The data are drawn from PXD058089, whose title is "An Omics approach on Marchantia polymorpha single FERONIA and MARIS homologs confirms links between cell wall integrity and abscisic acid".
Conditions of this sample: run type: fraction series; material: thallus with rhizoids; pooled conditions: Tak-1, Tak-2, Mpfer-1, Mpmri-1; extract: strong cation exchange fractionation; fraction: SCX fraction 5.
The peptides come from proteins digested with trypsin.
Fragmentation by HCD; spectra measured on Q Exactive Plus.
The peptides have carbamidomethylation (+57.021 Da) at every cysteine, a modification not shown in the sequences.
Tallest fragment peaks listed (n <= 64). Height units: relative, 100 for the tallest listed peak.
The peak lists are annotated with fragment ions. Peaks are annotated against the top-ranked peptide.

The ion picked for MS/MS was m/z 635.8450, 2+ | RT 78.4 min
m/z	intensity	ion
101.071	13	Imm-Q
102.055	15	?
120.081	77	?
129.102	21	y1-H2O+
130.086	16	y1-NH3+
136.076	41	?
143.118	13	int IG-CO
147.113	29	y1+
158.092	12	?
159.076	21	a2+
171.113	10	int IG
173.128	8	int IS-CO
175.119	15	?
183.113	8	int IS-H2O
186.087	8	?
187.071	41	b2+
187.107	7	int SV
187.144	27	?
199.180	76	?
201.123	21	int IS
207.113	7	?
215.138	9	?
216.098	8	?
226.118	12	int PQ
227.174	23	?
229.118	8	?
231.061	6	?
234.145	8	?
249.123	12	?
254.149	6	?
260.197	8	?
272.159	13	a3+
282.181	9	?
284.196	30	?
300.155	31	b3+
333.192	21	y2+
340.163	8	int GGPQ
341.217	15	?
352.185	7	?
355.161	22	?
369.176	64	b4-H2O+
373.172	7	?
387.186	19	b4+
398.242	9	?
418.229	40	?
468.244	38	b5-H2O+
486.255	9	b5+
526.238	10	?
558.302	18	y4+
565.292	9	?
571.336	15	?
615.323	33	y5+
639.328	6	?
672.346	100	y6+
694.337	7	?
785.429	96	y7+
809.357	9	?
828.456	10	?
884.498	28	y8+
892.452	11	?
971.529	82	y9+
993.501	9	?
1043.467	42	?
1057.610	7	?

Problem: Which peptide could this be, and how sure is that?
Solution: DAISVIGGPQWK - confident

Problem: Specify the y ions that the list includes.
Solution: y1, y2, y4, y5, y6, y7, y8 and y9.